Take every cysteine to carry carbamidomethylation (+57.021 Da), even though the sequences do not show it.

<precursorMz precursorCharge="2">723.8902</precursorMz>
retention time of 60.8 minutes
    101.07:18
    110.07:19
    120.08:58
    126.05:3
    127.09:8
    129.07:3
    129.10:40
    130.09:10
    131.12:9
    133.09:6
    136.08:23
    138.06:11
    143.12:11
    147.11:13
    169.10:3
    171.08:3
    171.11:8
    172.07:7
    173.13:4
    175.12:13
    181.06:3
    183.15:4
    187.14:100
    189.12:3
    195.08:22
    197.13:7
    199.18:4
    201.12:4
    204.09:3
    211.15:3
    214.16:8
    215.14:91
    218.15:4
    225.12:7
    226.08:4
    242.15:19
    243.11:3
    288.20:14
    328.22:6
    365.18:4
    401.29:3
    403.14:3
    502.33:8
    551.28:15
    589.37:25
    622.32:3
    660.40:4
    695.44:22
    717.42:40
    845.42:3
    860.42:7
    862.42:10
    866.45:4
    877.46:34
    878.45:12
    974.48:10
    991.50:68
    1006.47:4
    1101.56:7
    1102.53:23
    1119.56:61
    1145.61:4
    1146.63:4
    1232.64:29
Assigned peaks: 288.20 -> y2; 401.29 -> y3; 502.33 -> y4; 589.37 -> y5; 660.40 -> y6; 717.42 -> y7; 877.46 -> y8; 991.50 -> y9; 1119.56 -> y10; 1232.64 -> y11; 215.14 -> b2; 328.22 -> b3; 1102.53 -> y10-NH3; 551.28 -> y10-H2O++; 197.13 -> b2-H2O; 187.14 -> a2; 129.07 -> GA internal; 214.16 -> IQ-CO internal; 242.15 -> IQ internal; 243.11 -> QN internal; 403.14 -> QNC internal; 101.07 -> immonium Q
Likeliest peptide: TLIQNCGASTIRL
How sure: secure
PTMs: only the fixed ones
Chemical formula: C60H107N19O20S
Error: -0.1 ppm
Matched intensity: 59%
Protein match: T-complex protein 1 subunit gamma (CCT3, P49368)
Organism: Homo sapiens
Precursor neutral mass: 1445.766 Da
Stretches of unproven order: T1-L2, R12-L13

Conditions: Organism: Homo sapiens. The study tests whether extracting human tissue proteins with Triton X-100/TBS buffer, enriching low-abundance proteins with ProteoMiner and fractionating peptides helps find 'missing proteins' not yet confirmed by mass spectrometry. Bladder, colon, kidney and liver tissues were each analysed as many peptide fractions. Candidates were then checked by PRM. The sample: material: liver tissue; method: LC-MS/MS, Q Exactive HF. Fragmentation method: HCD.